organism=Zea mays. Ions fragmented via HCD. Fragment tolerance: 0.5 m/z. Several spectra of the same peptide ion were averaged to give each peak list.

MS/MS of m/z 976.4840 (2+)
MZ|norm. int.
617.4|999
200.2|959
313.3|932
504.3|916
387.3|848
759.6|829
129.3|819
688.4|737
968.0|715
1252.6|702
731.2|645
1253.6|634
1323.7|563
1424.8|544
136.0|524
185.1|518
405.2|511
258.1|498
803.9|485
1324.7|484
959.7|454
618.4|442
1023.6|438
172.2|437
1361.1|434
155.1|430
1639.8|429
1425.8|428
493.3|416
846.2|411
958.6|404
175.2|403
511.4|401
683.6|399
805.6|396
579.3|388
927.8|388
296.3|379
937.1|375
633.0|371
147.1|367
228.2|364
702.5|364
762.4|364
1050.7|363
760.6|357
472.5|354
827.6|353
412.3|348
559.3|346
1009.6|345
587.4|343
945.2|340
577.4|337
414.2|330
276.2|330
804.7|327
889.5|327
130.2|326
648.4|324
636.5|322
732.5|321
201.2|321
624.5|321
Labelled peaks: 147.1 y1 | 172.2 a2 | 200.2 b2 | 276.2 y2 | 313.3 b3 | 405.2 y3 | 504.3 y4 | 511.4 b5-17 | 617.4 y5 | 618.4 y5 13C | 688.4 y6 | 759.6 y7 | 760.6 y7 13C | 1023.6 y9 | 1252.6 y11 | 1253.6 y11 13C | 1323.7 y12 | 1324.7 y12 13C | 1424.8 y13 | 1425.8 y13 13C | 1639.8 y15
Best candidate: QAINTTANDTYAAIVEEK [almost certain]
Formula: C83H134N22O32
Share of listed intensity explained: 41%
Cleavages seen: 13 of 17